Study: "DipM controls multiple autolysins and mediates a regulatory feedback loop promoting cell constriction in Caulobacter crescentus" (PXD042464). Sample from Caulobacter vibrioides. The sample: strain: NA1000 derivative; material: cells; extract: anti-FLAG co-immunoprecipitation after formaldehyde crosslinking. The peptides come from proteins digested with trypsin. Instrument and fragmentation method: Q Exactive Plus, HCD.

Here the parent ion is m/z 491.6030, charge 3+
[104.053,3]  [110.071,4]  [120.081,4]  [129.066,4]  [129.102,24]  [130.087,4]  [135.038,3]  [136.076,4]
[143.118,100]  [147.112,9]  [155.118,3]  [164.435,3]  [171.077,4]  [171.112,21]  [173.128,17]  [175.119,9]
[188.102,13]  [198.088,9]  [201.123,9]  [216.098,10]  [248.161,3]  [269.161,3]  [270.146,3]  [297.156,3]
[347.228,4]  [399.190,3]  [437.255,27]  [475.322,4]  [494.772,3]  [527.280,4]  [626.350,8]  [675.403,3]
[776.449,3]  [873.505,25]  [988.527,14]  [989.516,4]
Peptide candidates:
- GINTVDPTAEKVTK 99%
Molecular formula: C63H109N17O23 | Mass error: -0.7 ppm | Intensity explained: 85% | Bond coverage: 9 of 13 | Protein match: Methyl-accepting chemotaxis protein (CCNA_00348, A0A0H3C535) | Species: Caulobacter vibrioides | Observed mass: 1471.787 Da | Order taken from the database: G1-I2, N3-V5, A9-E10
Annotation:
mz,ion
147.112,y1 +K
248.161,y2 +T
347.228,y3 +V
475.322,y4 +K
675.403,y6 +AE
776.449,y7 +T
873.505,y8 +P
437.255,y8^2+
988.527,y9 +D
494.772,y9^2+
171.112,b2 +GI
129.102,y1-H2O
130.087,y1-NH3
143.118,a2
173.128,int. TV-CO
188.102,int. NT-CO
198.088,int. NT-H2O
201.123,int. TV
216.098,int. NT
270.146,int. PTA
527.280,int. PTAEK
626.350,int. PTAEKV